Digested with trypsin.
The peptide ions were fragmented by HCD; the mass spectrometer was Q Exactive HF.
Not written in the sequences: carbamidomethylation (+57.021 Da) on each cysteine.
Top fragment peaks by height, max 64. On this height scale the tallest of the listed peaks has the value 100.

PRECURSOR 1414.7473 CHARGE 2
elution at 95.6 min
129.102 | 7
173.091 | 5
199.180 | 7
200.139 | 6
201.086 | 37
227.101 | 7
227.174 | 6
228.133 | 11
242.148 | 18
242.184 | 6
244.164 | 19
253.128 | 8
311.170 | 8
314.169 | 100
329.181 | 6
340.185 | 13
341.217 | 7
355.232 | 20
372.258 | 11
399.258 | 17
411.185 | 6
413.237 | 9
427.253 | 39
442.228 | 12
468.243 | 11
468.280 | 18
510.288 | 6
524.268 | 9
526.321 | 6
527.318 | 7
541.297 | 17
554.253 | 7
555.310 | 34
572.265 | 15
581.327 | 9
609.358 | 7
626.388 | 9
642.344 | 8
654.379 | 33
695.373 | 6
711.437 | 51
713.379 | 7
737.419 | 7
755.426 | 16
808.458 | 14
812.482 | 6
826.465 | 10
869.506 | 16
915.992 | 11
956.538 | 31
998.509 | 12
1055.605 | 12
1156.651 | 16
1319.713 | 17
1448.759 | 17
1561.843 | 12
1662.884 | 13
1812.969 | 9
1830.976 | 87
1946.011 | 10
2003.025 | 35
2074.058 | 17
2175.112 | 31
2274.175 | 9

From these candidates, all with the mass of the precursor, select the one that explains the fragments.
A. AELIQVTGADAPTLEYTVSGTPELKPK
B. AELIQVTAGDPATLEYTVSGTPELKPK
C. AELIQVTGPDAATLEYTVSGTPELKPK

B

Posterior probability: 99%
Ions assigned: 314.17 = b3+ | 1830.98 = y17+ | 711.44 = y6+ | 427.25 = b4+ | 201.09 = b2+ | 2003.03 = y19+ | 555.31 = b5+ | 654.38 = b6+ | 956.54 = y9+ | 2175.11 = y21+ | 355.23 = y3-NH3+ | 244.16 = y2+ | 468.28 = PELK internal | 242.15 = IQ internal | 1319.71 = y12+ | 1448.76 = y13+ | 2074.06 = y20+ | 399.26 = a4+ | 1156.65 = y11+ | 755.43 = b7+ | 869.51 = y8+ | 808.46 = b8-H2O+ | 340.19 = PEL internal | 1662.88 = y15+ | 1561.84 = y14+ | 998.51 = b10+ | 1055.61 = y10+ | 228.13 = QV internal | 915.99 = y17++ | 372.26 = y3+ | 826.47 = b8+ | 1946.01 = y18+ | 626.39 = a6+ | 1812.97 = y17-H2O+ | 2274.18 = y22+ | 311.17 = QVT-H2O internal | 737.42 = b7-H2O+ | 527.32 = a5+ | 199.18 = LI-CO internal | 129.10 = y1-H2O+ | 227.10 = PE internal | 341.22 = IQV internal | 329.18 = QVT internal | 812.48 = y7+ | 242.18 = LK internal | 227.17 = LI internal | 200.14 = QV-CO internal | 173.09 = a2+